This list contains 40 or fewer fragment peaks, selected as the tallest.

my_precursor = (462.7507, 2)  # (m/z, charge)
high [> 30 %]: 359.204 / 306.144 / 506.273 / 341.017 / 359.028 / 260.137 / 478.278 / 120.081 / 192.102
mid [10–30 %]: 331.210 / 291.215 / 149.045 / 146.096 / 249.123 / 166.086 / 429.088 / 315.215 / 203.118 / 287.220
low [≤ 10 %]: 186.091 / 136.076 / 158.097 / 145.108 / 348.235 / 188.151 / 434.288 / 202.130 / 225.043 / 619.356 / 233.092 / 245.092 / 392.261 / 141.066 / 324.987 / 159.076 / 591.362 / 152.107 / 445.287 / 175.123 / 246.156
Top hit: (+144.10)-DVFLVGM
Confidence: likely, 75%
Neutral mass: 923.487 Da
Assignments: 306.14 is y3 | 260.14 is b1 | 359.20 is b2 | 506.27 is b3 | 619.36 is b4 | 331.21 is a2 | 478.28 is a3 | 591.36 is a4 | 120.08 is Imm-F | 145.11 is cleaved tag

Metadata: The sample originates from Mus musculus. The digestion used trypsin. Mass spectrometer used: Q Exactive.